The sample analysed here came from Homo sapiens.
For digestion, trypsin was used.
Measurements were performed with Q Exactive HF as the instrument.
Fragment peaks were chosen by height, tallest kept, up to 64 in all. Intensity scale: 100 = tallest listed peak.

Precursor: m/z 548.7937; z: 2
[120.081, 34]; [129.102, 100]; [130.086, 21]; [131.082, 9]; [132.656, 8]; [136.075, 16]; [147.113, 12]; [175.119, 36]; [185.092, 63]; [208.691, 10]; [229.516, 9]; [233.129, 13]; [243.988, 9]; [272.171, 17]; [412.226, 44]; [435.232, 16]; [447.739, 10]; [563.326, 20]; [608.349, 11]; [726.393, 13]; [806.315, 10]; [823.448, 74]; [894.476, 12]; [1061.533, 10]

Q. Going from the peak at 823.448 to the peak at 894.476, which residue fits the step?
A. The two peaks differ by 71.028; this matches alanine (A), residue mass 71.037.

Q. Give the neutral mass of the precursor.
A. 1095.573 Da. Working: subtract the proton mass 1.00728 from the m/z, then multiply by 2.

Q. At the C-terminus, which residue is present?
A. Arginine, i.e. R.

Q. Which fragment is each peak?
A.
175.119  y1
272.171  y2
435.232  y3
563.326  y4
726.393  y5
823.448  y6
412.226  y6++
894.476  y7
447.739  y7++
185.092  b2-H2O
136.075  Y immonium

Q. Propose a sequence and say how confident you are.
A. TTAPYKYPR
Assignment confidence: 99%

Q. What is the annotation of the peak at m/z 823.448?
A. The peak at m/z 823.448 belongs to y6, i.e. the last 6 residues (PYKYPR), charge 1+.

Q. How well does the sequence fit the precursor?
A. The m/z should be 548.7929 in theory, so the error is +1.4 ppm.

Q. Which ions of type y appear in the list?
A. y1, y2, y3, y4, y5, y6 and y7.

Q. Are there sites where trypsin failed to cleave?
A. 1 in total, after K6.